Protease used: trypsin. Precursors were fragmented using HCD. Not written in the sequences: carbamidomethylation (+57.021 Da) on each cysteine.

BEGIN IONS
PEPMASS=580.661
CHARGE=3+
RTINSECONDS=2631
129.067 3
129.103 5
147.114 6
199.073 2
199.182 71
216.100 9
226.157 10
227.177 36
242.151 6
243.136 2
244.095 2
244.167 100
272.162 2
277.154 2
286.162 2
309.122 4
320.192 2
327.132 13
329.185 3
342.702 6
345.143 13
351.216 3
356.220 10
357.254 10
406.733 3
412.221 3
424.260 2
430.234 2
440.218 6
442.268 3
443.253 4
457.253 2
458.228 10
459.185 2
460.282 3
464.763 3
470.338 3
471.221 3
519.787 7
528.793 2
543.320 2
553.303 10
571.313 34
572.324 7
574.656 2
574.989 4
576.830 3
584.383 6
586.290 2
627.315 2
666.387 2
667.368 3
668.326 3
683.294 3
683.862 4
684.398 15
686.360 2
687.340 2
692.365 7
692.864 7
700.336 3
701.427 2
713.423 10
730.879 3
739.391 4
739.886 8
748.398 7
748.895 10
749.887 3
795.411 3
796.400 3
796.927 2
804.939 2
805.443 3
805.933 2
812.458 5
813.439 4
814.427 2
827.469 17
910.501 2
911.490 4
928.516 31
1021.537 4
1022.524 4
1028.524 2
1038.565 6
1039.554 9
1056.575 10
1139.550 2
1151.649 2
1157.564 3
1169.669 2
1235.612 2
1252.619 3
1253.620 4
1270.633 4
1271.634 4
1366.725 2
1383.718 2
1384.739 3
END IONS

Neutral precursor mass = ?
Evaluating 3 × (m/z − 1.00728) gives 1738.961 Da.

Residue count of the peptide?
Length: 15 residues.

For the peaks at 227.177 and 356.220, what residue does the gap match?
Gap of 129.043 observed, consistent with residue mass 129.043 for glutamate (E).

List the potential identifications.
LIESQIQTNENLIPK (confident)

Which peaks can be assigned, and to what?
147.114 y1; 244.167 y2; 357.254 y3; 470.338 y4; 584.383 y5; 713.423 y6; 827.469 y7; 928.516 y8; 464.763 y8^2; 1056.575 y9; 528.793 y9^2; 1169.669 y10; 227.177 b2; 356.220 b3; 443.253 b4; 571.313 b5; 684.398 b6; 812.458 b7; 1270.633 b11; 1383.718 b12; 129.103 y1-H2O; 226.157 y2-H2O; 910.501 y8-H2O; 911.490 y8-NH3; 1038.565 y9-H2O; 1039.554 y9-NH3; 519.787 y9-H2O^2; 1151.649 y10-H2O; 748.398 y13-H2O^2; 748.895 y13-NH3^2; 804.939 y14-H2O^2; 553.303 b5-H2O; 666.387 b6-H2O; 667.368 b6-NH3; 1252.619 b11-H2O; 1253.620 b11-NH3; 199.182 a2; 543.320 a5; 574.656 parent-H2O^3; 574.989 parent-NH3^3; 216.100 SQ internal; 242.151 QI internal; 243.136 IE internal; 244.095 NE internal; 327.132 ESQ-H2O internal; 329.185 SQI internal; 345.143 ESQ internal; 458.228 IESQ internal; 459.185 TNEN internal; 471.221 NENL internal; 805.443 y14-H2O^2 iso1; 1271.634 b11 iso1

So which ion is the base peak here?
Ion: y2. m/z: 244.167. Corresponds to the last 2 residues (PK), charge 1+.

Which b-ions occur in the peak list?
b2, b3, b4, b5, b6, b7, b11 and b12.

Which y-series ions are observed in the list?
y1, y2, y3, y4, y5, y6, y7, y8, y9 and y10.